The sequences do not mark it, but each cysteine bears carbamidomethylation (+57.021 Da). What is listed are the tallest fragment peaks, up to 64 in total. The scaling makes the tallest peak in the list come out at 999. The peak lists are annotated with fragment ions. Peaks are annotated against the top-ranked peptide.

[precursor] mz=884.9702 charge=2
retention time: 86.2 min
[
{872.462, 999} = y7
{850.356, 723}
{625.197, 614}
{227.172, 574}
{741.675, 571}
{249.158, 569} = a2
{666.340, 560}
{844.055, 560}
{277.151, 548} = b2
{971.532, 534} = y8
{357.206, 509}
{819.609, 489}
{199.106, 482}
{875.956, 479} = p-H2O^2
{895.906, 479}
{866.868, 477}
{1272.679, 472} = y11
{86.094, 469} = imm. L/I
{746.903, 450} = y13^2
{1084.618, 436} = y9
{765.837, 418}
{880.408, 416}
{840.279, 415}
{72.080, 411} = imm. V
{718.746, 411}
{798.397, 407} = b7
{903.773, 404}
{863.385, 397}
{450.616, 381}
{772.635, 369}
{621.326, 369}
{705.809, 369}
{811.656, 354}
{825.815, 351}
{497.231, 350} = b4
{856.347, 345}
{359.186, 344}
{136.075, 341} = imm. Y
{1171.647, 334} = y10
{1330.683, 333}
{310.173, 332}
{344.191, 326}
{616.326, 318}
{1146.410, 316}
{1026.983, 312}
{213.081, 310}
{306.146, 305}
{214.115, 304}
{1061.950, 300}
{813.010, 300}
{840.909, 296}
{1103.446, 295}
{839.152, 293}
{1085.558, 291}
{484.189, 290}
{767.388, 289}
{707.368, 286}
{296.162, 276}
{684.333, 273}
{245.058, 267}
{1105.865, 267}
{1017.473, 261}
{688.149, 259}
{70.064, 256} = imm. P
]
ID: IYYGTSLVPEQMLVR - fairly high
Modified residues: none
Elemental formula: C81H129N19O23S
Calculated monoisotopic mass: 1767.9229 Da
Precursor mass error: +1.6 ppm
Matched intensity: 28%
From protein: Membrane associated metalloprotease (HFX_1944, I3R5Y0)
Residues: 32-46
Protein's organism: Haloferax mediterranei

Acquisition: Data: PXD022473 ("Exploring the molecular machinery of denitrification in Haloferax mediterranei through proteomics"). Organism: Haloferax mediterranei ATCC 33500. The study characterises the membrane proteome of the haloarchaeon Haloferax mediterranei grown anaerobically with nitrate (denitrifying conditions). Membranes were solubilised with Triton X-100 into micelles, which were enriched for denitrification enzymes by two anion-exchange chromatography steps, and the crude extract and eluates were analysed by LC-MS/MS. The sample: strain: R-4 (ATCC 33500); material: membrane fraction (detergent micelles); genotype: wild type; treatment: anaerobic with 50 mM nitrate (denitrifying); time: 6 days anaerobic incubation; medium: 20% salt water with 0.5% yeast extract; extract: Triton X-100 solubilised membrane proteins; method: reversed-phase peptide LC, positive ESI QTOF, Auto MS/MS. Enzyme used for proteolysis: trypsin. Acquired with CID fragmentation.